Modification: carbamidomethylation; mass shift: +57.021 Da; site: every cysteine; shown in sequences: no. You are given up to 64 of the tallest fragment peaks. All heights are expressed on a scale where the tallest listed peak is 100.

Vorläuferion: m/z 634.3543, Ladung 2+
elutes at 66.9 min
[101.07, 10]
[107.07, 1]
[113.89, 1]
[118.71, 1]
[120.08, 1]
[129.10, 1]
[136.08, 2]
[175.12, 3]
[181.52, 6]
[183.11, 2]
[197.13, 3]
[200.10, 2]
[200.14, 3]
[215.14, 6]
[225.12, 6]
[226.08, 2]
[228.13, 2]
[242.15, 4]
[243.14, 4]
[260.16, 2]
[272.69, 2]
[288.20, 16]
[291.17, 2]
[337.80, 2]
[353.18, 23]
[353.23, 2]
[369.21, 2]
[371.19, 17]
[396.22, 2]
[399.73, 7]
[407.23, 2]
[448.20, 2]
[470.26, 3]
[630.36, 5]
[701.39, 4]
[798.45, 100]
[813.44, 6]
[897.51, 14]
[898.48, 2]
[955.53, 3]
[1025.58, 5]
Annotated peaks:
mz,ion
101.07,immonium Q
175.12,y1
197.13,int VP
200.10,int AGA
200.14,int QV-CO
215.14,a2
225.12,b2-H2O
228.13,int QV
242.15,int LQ
243.14,b2
288.20,y2
353.18,b3-H2O
371.19,b3
396.22,int QVPA
399.73,y8²⁺
470.26,b4
630.36,y6
701.39,y7
798.45,y8
897.51,y9
1025.58,y10
Possible identities:
  ELQVPAGAVDLR, 0.99
Error: +0.7 ppm
Order not shown by the fragments: E1-L2, G7-D10

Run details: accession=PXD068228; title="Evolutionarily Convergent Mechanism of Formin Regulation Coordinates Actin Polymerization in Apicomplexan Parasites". Species sampled: Toxoplasma gondii ME49. Recorded for this sample: strain: ME49; extract: in-gel tryptic digest. Protease: trypsin. Acquired on Orbitrap Eclipse.